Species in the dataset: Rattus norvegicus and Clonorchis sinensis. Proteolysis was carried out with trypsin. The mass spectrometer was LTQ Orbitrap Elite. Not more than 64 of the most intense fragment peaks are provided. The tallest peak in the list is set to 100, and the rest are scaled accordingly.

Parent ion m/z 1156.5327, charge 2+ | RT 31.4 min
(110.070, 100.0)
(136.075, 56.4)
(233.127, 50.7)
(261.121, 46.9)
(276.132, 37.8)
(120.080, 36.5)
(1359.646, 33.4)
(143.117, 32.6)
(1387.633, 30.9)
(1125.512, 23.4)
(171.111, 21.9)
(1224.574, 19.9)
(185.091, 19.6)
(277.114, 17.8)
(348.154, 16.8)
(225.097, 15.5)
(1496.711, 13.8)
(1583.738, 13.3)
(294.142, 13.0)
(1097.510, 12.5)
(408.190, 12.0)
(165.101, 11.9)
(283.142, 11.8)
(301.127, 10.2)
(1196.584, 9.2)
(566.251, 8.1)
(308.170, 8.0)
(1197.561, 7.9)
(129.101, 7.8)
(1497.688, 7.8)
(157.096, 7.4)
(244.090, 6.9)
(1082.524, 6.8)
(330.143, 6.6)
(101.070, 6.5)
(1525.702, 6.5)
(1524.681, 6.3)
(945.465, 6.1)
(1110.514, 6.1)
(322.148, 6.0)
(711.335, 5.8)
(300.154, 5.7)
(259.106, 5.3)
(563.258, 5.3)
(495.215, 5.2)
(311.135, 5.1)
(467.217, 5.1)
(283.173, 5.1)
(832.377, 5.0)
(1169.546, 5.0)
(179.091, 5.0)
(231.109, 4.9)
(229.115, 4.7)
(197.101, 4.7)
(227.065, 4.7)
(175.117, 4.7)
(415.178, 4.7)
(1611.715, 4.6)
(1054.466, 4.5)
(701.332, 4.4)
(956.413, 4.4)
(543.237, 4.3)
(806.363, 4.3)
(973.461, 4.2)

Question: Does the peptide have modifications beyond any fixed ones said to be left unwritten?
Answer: No modification to report.

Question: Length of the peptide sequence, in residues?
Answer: Length: 19 residues.

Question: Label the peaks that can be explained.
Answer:
- immonium Q, 101.070
- immonium H, 110.070
- immonium F, 120.080
- immonium Y, 136.075
- a2, 143.117
- internal SP-CO, 157.096
- b2, 171.111
- internal SP, 185.091
- internal HS-CO, 197.101
- internal HS, 225.097
- internal VE, 229.115
- internal PY-CO, 233.127
- internal DQ, 244.090
- internal PY, 261.121
- y2-H2O, 276.132
- y2-NH3, 277.114
- internal YF-CO, 283.142
- y2, 294.142
- b3, 300.154
- internal YH, 301.127
- internal YF, 311.135
- internal HSP, 322.148
- internal SPY-H2O, 330.143
- internal SPY, 348.154
- internal PYF, 408.190
- b4, 415.178
- b5, 543.237
- b10 2+, 563.258
- y5, 701.332
- b7, 711.335
- b14 2+, 806.363
- a10, 1097.510
- b10, 1125.512
- y9-H2O, 1169.546
- a11, 1196.584
- b11, 1224.574
- a12, 1359.646
- b12, 1387.633
- b13, 1524.681
- y12-H2O, 1583.738
- b14, 1611.715

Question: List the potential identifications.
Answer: AVEDQPAREEVYHSPYFQF
Posterior probability: 0.99

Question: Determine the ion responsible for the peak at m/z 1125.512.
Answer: The peak at m/z 1125.512 is b10: the first 10 residues (AVEDQPAREE), charge 1+.